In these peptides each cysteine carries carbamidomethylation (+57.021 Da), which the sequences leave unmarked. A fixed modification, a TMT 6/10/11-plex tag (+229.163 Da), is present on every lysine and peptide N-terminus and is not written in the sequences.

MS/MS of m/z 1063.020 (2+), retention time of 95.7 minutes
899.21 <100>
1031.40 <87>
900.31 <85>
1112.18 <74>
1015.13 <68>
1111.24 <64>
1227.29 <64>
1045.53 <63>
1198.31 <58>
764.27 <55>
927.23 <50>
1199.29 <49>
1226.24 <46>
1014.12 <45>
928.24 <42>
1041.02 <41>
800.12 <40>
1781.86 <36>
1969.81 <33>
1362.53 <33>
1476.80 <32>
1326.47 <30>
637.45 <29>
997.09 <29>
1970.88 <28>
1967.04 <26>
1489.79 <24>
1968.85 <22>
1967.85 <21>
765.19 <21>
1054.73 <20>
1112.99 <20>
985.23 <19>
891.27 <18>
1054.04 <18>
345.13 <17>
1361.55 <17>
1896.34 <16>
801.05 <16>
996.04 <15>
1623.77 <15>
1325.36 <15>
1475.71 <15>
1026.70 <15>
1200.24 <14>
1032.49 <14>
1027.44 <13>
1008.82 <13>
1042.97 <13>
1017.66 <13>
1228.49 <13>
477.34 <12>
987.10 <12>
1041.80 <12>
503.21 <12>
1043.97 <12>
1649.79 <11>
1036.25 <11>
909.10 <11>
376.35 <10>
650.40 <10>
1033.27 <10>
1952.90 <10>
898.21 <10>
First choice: DGTFNYSPDVYCTK
Chance of being right: 99%
Other candidates: none close
Elemental formula: C89[13C]8H143N19[15N]2O30S
Matched intensity: 36%
Bond coverage: 6 of 13
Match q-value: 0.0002
Protein: RING finger protein unkempt homolog (UNK, Q9C0B0)
Position in protein: 79-92
Protein's organism: Homo sapiens
Order not fixed by the main ion series: G2-T3, F4-N5, S7-D9, Y11-K14
Peak annotations: b1 = 345.13, b3 = 503.21, b5 = 764.27, b5 M+1 = 765.19, y4 = 800.12, y4 M+1 = 801.05, y5 = 899.21, b6-H2O = 909.10, b6 = 927.23, b7-H2O or y6-H2O = 996.04, b7-NH3 or y6-NH3 = 997.09, y6 or b7 = 1014.12, precursor-H2O^2 = 1054.04, y7 or b8 = 1111.24, y8 = 1198.31, y8 M+1 = 1199.29, b9 = 1226.24, b10 = 1325.36, y9 = 1361.55

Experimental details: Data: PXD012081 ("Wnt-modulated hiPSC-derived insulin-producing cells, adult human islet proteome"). The sample was sourced from Homo sapiens. Experimental condition: run type: fraction series; material: hiPSC-derived pancreatic endocrine cells and adult pancreatic islets (mixed in TMT pool); extract: basic pH reversed-phase peptide fraction. The digestion used trypsin. Instrument: Orbitrap Fusion; fragmentation: CID. MS2 resolution: low (0.5 m/z tolerance).